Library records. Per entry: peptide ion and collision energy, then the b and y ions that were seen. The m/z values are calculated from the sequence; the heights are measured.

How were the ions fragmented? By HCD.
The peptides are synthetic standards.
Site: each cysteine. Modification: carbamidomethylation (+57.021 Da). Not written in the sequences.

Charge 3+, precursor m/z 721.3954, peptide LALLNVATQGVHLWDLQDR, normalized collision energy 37
175.119; 310 y1 | 185.128; 999 b2 | 290.146; 60 y2 | 298.213; 470 b3 | 411.297; 20 b4 | 418.204; 70 y3
525.340; 10 b5 | 531.289; 599 y4 | 541.773; 190 y8^2 | 591.307; 20 y9^2 | 619.817; 70 y10^2 | 624.408; 10 b6
646.315; 210 y5 | 683.847; 20 y11^2 | 734.371; 140 y12^2 | 769.889; 180 y13^2 | 819.423; 80 y14^2 | 832.395; 460 y6
876.445; 60 y15^2 | 932.987; 30 y16^2 | 945.479; 340 y7 | 1082.538; 420 y8 | 1181.606; 60 y9 | 1238.628; 220 y10
1366.686; 70 y11 | 1467.734; 90 y12 | 1538.771; 70 y13

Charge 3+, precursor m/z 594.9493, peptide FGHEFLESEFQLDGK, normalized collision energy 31
147.113; 70 y1 | 204.134; 509 y2 | 280.656; 30 y5^2 | 309.637; 20 b5^2 | 319.161; 420 y3 | 342.156; 130 b3
354.190; 150 y6^2 | 366.179; 30 b6^2 | 430.701; 50 b7^2 | 432.245; 589 y4 | 462.227; 20 y8^2 | 471.199; 300 b4
474.217; 40 b8^2 | 538.738; 10 b9^2 | 560.304; 420 y5 | 612.272; 20 b10^2 | 618.267; 450 b5 | 707.372; 999 y6
731.351; 539 b6 | 818.386; 100 y14^2 | 836.415; 240 y7 | 860.394; 330 b7 | 923.447; 500 y8 | 947.426; 170 b8
1052.490; 90 y9 | 1076.468; 150 b9 | 1223.537; 30 b10 | 1351.595; 20 b11

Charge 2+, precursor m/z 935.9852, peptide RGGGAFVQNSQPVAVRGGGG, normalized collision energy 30
133.061; 140 y2 | 214.130; 64 b2 | 247.104; 172 y4 | 271.151; 75 b3 | 328.173; 118 b4 | 399.210; 129 b5
403.205; 376 y5 | 487.744; 279 b10^2 | 502.273; 279 y6 | 546.278; 387 b6 | 551.773; 161 b11^2 | 573.310; 451 y7
645.347; 591 b7 | 649.834; 97 b13^2 | 769.432; 999 y9 | 773.405; 526 b8 | 812.937; 795 b16^2 | 841.448; 97 b17^2
887.448; 365 b9 | 897.490; 344 y10 | 898.469; 183 b19^2

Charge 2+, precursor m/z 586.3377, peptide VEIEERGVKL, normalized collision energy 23
229.118; 859 b2 | 260.197; 400 y2 | 342.202; 130 b3 | 471.245; 140 b4 | 472.282; 989 y8^2 | 520.790; 599 b9^2
536.803; 350 y9^2 | 572.388; 170 y5 | 701.430; 210 y6 | 830.473; 430 y7 | 912.479; 999 b8 | 943.557; 729 y8
1040.573; 80 b9 | 1072.600; 80 y9

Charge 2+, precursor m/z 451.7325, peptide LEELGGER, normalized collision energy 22
175.119; 20 y1 | 243.134; 639 b2 | 304.162; 10 y2 | 330.669; 20 y6^2 | 361.183; 50 y3 | 372.177; 240 b3
395.190; 20 y7^2 | 418.204; 440 y4 | 485.261; 70 b4 | 531.289; 300 y5 | 542.282; 10 b5 | 660.331; 999 y6
789.374; 200 y7

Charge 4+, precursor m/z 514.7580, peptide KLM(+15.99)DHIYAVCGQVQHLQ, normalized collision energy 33
147.076; 460 y1 | 195.114; 10 b3^2 | 242.186; 20 b2 | 260.160; 80 y2 | 312.677; 50 y5^2 | 321.157; 30 b5^2
377.699; 120 b6^2 | 397.219; 200 y3 | 459.231; 310 b7^2 | 494.750; 999 b8^2 | 525.278; 160 y4 | 544.284; 350 b9^2
624.346; 180 y5 | 641.308; 100 b5 | 652.810; 40 b11^2 | 716.839; 40 b12^2 | 752.405; 20 y6 | 754.392; 60 b6
809.426; 50 y7 | 917.455; 20 b7 | 988.492; 50 b8 | 1087.560; 40 b9

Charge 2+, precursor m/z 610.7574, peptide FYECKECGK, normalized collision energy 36
147.113; 120 y1 | 204.134; 180 y2 | 311.139; 340 b2 | 364.165; 629 y3 | 391.170; 170 y6^2 | 440.182; 60 b3
455.691; 120 y7^2 | 493.208; 450 y4 | 537.223; 400 y8^2 | 621.302; 350 y5 | 781.333; 749 y6 | 857.350; 70 b6
910.376; 999 y7 | 1073.439; 230 y8

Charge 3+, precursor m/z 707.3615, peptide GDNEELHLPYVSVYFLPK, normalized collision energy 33
147.113; 90 y1 | 173.056; 110 b2 | 244.166; 999 y2 | 287.099; 60 b3 | 334.194; 30 y5^2 | 357.250; 210 y3
416.141; 30 b4 | 503.235; 40 b9^2 | 504.318; 180 y4 | 545.184; 20 b5 | 584.767; 30 b10^2 | 606.837; 50 y10^2
634.301; 20 b11^2 | 658.268; 20 b6 | 663.379; 10 y11^2 | 667.381; 500 y5 | 677.817; 20 b12^2 | 731.908; 20 y12^2
766.450; 200 y6 | 788.450; 10 y13^2 | 795.327; 170 b7 | 852.972; 20 y14^2 | 853.482; 749 y7 | 882.417; 10 b15^2
908.411; 360 b8 | 917.493; 30 y15^2 | 952.550; 200 y8 | 974.514; 30 y16^2 | 1005.464; 30 b9 | 1115.614; 60 y9
1168.527; 250 b10 | 1212.666; 260 y10 | 1267.595; 40 b11 | 1325.750; 20 y11

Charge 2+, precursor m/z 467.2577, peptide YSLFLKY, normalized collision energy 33
182.081; 420 y1 | 251.103; 410 b2 | 310.176; 999 y2 | 342.210; 30 y5^2 | 364.187; 80 b3 | 423.260; 340 y3
511.255; 20 b4 | 570.329; 380 y4 | 683.413; 260 y5 | 752.434; 50 b6 | 770.445; 380 y6